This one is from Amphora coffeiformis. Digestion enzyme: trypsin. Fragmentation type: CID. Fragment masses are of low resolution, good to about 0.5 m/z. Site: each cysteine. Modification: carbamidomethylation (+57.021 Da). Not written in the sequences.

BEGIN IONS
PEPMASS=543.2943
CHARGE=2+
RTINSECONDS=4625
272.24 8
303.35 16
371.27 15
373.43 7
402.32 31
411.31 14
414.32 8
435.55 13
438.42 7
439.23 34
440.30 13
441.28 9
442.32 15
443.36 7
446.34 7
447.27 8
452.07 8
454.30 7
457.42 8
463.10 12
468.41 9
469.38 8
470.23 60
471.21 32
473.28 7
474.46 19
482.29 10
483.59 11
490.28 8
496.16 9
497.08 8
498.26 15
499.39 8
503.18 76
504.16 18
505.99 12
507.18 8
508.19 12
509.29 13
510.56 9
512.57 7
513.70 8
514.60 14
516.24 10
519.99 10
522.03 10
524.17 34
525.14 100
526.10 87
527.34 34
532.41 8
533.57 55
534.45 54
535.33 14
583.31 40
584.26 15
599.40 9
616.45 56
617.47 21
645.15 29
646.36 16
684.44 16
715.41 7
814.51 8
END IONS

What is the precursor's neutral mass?
Neutral mass: 1084.574 Da; formula: (m/z − 1.00728) × 2.

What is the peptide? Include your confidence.
CQ[Ammonia-loss]VVLTVQR
Confidence: very likely

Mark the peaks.
ion	m/z
y2	303.35
y3	402.32
y4	503.18
y5	616.45
y6	715.41
y7	814.51
b2	272.24
b3	371.27
b4	470.23
b5	583.31
b6	684.44
y5-NH3	599.40
y8-H2O 2+	454.30
y4 M+1	504.16
b5 M+1	584.26
y5 M+1	617.47

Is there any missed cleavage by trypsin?
Zero.

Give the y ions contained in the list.
y2, y3, y4, y5, y6 and y7.

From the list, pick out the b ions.
b2, b3, b4, b5 and b6.